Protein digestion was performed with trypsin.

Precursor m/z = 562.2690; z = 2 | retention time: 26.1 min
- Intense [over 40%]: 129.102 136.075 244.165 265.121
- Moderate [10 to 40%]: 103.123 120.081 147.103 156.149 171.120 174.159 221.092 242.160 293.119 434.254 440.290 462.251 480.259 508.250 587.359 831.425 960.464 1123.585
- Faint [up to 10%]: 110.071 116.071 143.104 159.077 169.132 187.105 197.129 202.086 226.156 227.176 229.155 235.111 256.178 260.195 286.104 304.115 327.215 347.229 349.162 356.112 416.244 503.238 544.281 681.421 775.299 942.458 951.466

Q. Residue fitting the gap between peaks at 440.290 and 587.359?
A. The distance between the peaks is 147.069, which fits the residue mass of phenylalanine (F), 147.068.

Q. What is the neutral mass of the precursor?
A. 1122.523 Da, found by subtracting 1.00728 from the m/z and multiplying the difference by 2.

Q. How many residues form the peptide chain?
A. Residue count: 9.

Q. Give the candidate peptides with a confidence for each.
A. YEEDFPVPK (98%)

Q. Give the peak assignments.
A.
imm(F)	120.081
y1-H2O	129.102
imm(Y)	136.075
internal PV-CO	169.132
internal PV	197.129
y2-H2O	226.156
y2	244.165
a2	265.121
b2	293.119
y4	440.290
y5	587.359
y7	831.425
y8-H2O	942.458
y8	960.464

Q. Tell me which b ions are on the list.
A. b2.